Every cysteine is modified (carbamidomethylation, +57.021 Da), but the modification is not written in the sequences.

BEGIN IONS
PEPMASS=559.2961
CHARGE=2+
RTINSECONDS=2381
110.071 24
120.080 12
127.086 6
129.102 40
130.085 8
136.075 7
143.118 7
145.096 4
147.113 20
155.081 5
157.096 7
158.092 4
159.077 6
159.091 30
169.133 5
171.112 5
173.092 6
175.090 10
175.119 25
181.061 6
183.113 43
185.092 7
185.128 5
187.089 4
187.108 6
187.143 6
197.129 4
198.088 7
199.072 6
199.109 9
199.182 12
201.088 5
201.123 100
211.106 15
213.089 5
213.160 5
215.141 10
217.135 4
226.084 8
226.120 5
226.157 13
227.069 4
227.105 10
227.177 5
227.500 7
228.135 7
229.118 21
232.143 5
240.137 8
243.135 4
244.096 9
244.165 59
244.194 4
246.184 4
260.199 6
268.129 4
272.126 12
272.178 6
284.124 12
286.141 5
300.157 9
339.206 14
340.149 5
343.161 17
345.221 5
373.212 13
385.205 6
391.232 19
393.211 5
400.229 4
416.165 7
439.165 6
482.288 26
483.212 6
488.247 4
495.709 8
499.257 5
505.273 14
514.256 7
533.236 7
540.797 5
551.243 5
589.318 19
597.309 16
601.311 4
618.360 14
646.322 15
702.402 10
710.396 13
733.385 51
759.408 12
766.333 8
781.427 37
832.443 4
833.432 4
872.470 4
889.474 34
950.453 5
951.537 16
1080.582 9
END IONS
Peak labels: {"imm F": 120.080, "y1-18": 129.102, "y1-17": 130.085, "y1": 147.113, "a2": 201.123, "b2-18": 211.106, "b2": 229.118, "y2": 244.165, "b3-18": 268.129, "b3": 286.141, "internal DIN": 343.161, "b4": 385.205, "y3": 391.232, "y4-17": 488.247, "y4": 505.273, "y5": 618.360, "y6": 733.385, "y7": 832.443, "y8": 889.474}
Match: EVGVDINFPK [99%]
Modifications: none
Molecular formula: C51H80N12O16
Mass error: -3.5 ppm
Cleavages seen: 8 of 9
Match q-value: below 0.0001
From protein: AHNAK nucleoprotein (AHNAK, A0A3Q1NE82)
Position in protein: 5427-5436
Stretches of unproven order: E1-V2
Apparently also in the isolation window: QDLGSPEGIALDHLGR (3+, m/z 559.96): y1 175.119, y3 345.221, y5 597.309, y6 710.396, y7 781.427, y9 951.537, y10 1080.582

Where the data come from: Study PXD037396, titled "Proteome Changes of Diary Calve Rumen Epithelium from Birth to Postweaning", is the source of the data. Sample source (organism): Bos taurus. Digestion enzyme: trypsin. Mass spectrometer: Q Exactive HF. Fragmentation method: HCD.